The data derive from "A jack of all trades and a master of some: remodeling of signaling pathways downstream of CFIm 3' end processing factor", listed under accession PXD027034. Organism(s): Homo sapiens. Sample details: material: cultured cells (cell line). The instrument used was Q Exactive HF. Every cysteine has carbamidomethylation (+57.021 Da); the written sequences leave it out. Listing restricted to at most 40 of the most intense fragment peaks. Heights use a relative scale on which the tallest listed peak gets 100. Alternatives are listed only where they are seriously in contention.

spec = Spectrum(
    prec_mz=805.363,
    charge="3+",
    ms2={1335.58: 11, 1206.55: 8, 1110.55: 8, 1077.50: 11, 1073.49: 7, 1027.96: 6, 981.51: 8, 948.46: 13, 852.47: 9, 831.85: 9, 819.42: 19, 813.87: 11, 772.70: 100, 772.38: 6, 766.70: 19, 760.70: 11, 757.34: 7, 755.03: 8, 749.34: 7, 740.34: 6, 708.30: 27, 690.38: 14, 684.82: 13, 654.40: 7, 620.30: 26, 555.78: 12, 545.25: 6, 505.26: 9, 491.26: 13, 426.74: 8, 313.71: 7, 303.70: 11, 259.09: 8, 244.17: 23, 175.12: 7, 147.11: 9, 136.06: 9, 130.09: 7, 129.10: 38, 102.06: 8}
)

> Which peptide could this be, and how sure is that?
RKAQAVS[Phospho]EEEEEEEGKSSSPK
Est. probability: 99%

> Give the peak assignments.
147.11 is y1, 244.17 is y2, 505.26 is y5, 690.38 is y7, 819.42 is y8, 948.46 is y9, 1077.50 is y10, 1206.55 is y11, 1335.58 is y12, 654.40 is b6, 129.10 is y1-18, 130.09 is y1-17, 831.85 is y15-98^2, 852.47 is b8-98, 426.74 is b8-98^2, 981.51 is b9-98, 491.26 is b9-98^2, 1110.55 is b10-98, 555.78 is b10-98^2, 620.30 is b11-98^2, 684.82 is b12-98^2, 749.34 is b13-98^2, 813.87 is b14-98^2, 772.70 is precursor-98^3, 259.09 is internal EE, 102.06 is immonium E